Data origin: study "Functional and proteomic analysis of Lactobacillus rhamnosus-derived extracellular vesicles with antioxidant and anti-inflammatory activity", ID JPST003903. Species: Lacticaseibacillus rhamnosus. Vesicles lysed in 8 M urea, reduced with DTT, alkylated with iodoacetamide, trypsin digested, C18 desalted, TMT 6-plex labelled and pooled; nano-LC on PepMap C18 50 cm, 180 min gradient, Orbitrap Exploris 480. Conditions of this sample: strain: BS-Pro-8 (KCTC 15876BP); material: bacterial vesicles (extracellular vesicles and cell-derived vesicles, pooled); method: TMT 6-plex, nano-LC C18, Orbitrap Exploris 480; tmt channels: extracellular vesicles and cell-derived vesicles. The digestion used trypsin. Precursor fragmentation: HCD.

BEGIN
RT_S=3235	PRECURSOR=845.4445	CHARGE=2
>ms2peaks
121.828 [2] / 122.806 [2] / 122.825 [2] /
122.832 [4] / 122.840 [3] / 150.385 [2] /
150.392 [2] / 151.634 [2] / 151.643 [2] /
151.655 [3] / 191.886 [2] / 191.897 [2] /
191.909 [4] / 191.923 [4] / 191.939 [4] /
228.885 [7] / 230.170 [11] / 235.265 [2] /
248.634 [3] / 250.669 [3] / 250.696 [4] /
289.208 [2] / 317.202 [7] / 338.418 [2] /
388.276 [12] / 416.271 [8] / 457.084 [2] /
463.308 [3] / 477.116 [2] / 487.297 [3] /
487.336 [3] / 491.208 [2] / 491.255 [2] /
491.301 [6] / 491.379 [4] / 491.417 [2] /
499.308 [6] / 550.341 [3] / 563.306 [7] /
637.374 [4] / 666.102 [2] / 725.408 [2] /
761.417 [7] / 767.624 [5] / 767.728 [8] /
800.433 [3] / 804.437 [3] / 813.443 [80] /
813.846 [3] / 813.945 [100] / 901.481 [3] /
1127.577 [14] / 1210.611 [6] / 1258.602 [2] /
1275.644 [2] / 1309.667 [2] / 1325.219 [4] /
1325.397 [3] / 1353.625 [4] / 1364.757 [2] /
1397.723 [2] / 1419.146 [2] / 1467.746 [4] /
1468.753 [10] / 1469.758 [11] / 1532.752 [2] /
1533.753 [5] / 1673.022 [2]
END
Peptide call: (+229.16)-SVM(+15.99)PETYSSSK(+229.16) [90%]
PTMs: a TMT 6/10/11-plex tag on the N-terminus, oxidation on M3 and a TMT 6/10/11-plex tag on K11
Chemical formula: C67[13C]8H122N14[15N]2O25S
Calculated mass: 1688.8697 Da
Precursor error: +2.8 ppm
Explained intensity: 61%
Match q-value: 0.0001
Order not shown by the fragments: P4-E5, S10-K11
Matched peaks:
- 463.308: y2+
- 550.341: y3+
- 637.374: y4+
- 800.433: y5+
- 901.481: y6+
- 1127.577: y8+
- 317.202: b1+
- 416.271: b2+
- 563.306: b3+
- 1210.611: y9-CH4SO+
- 499.308: b3-CH4SO+
- 725.408: b5-CH4SO+
- 289.208: a1+
- 388.276: a2+
- 813.443: precursor-CH4SO++
- 230.170: cleaved tag
- 813.945: precursor-CH4SO++ 13C